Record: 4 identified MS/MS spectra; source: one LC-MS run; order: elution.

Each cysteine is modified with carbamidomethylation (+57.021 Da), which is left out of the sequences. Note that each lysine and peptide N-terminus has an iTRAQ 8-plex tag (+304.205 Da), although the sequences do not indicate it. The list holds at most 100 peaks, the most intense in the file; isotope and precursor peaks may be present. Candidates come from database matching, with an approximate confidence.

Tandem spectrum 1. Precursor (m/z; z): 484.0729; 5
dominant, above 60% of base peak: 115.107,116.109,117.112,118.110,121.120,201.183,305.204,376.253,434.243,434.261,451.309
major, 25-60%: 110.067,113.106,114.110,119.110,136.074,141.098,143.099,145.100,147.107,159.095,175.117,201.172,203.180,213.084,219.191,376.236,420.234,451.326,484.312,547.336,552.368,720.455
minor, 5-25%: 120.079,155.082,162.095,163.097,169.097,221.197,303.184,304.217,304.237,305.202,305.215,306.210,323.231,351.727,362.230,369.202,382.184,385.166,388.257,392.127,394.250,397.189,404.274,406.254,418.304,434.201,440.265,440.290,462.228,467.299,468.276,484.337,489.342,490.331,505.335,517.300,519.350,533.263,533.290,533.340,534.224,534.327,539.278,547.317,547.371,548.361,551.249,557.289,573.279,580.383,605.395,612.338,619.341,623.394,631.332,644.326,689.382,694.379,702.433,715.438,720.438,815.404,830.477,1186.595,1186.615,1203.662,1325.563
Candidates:
1) ELPANNPGLTATPDPATK with an M+1 precursor [good, 95%]
Backbone bonds with an ion: 8 of 17
Order taken from the database: P3-A4, N5-A11, T12-D14
Assignments: 451.326: y1, 552.368: y2, 623.394: y3, 720.455: y4, 517.300: y7++, 434.261: b1, 547.336: b2, 715.438: b4, 605.395: y3-H2O, 702.433: y4-H2O, 351.727: y4-H2O++, 406.254: a1, 519.350: a2, 305.215: whole tag, 113.106: tag reporter, 114.110: tag reporter, 115.107: tag reporter, 116.109: tag reporter, 117.112: tag reporter, 118.110: tag reporter, 119.110: tag reporter, 121.120: tag reporter

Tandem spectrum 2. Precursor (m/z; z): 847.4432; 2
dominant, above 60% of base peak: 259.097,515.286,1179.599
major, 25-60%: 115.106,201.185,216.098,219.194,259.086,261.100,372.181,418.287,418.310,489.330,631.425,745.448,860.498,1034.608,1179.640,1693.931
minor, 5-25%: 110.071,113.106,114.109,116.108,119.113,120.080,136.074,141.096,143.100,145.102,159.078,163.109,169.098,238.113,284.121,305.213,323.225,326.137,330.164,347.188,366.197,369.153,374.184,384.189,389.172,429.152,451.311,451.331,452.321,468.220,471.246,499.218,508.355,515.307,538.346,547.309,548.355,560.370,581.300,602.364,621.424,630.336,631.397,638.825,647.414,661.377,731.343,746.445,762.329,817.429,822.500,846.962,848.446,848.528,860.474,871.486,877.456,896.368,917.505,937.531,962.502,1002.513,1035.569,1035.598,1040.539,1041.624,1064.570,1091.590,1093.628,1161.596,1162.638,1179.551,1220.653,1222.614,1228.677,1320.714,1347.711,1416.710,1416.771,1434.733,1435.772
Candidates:
1) IAAANN[+0.9840]GFDPASQL [firm, 99%]
Backbone bonds with an ion: 10 of 13
Order taken from the database: I1-A2, P10-A11, Q13-L14
Assignments: 347.188: y3, 515.286: y5, 489.330: b2, 560.370: b3, 631.397: b4, 745.448: b5, 860.474: b6, 917.505: b7, 1064.570: b8, 1179.599: b9, 1347.711: b11, 1434.733: b12, 330.164: y3-NH3, 1161.596: b9-H2O, 1416.710: b12-H2O, 384.189: internal-PASQ, 305.213: whole tag, 113.106: tag reporter, 114.109: tag reporter, 115.106: tag reporter, 116.108: tag reporter, 119.113: tag reporter, 746.445: b5 isotope

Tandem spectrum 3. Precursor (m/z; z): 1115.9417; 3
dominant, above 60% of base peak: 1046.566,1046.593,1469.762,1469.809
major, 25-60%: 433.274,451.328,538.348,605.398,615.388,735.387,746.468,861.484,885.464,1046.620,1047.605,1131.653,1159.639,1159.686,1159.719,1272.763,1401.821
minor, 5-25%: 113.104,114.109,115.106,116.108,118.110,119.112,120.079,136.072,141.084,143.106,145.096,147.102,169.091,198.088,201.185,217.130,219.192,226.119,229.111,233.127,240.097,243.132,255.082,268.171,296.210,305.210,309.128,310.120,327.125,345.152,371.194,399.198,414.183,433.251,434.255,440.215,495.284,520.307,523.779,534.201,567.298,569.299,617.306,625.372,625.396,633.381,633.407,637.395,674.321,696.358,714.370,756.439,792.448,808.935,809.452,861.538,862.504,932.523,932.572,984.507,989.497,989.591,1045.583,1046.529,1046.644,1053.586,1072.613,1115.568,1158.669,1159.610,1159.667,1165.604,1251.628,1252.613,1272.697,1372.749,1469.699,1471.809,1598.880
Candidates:
1) QSLIN[+0.9840]AGGIIEQSFLPGPFSVEMSSK [firm, 99%]
Backbone bonds with an ion: 13 of 25
Protein: Lipoxygenase (Ahy_A09g045487, A0A445BMH5)
Residues: 573-598
Order taken from the database: E11-L15, P16-V21, E22-M23, S25-K26
Assignments: 538.348: y2, 625.372: y3, 885.464: y5, 1469.762: y11, 735.387: y11++, 433.274: b1, 520.307: b2, 633.381: b3, 746.468: b4, 861.484: b5, 932.523: b6, 1046.566: b8, 1159.667: b9, 1272.763: b10, 615.388: b3-H2O, 1598.880: b13-H2O, 605.398: a3, 371.194: internal-IEQ, 305.210: whole tag, 113.104: tag reporter, 114.109: tag reporter, 115.106: tag reporter, 116.108: tag reporter, 118.110: tag reporter, 119.112: tag reporter

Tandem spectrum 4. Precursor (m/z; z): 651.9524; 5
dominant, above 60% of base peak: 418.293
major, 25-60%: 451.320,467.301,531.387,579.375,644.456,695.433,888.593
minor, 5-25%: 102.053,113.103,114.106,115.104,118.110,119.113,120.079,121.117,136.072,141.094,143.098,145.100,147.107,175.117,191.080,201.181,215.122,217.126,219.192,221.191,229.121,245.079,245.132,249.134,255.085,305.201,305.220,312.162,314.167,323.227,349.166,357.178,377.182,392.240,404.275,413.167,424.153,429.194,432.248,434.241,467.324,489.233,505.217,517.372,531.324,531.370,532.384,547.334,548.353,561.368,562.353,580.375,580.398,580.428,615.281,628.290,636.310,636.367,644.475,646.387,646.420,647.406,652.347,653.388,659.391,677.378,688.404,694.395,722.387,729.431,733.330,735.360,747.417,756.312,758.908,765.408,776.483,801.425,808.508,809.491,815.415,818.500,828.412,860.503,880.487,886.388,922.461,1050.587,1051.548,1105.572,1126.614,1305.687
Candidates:
1) IVETAGDDEALLFEALNVNDEIQK with an M+1 precursor [good, 85%]
2) other [speculative, 15%]
Backbone bonds with an ion: 8 of 23
Order taken from the database: T4-A5, G6-D8, E9-V18, N19-I22
Assignments: 451.320: y1, 579.375: y2, 1050.587: y6, 418.293: b1, 517.372: b2, 646.420: b3, 818.500: b5, 1105.572: b8, 561.368: y2-H2O, 562.353: y2-NH3, 729.431: b4-H2O, 113.103: tag reporter, 114.106: tag reporter, 115.104: tag reporter, 118.110: tag reporter, 119.113: tag reporter, 121.117: tag reporter, 580.375: y2 isotope

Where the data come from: Origin (species): Arachis hypogaea. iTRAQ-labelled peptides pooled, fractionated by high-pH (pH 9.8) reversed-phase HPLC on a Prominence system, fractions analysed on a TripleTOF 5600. Experimental condition: run type: fraction series; material: shell; extract: high-pH reversed-phase peptide fraction; itraq channels: mixed treatment conditions. The peptides come from proteins digested with trypsin. The peptides were measured on TripleTOF 5600.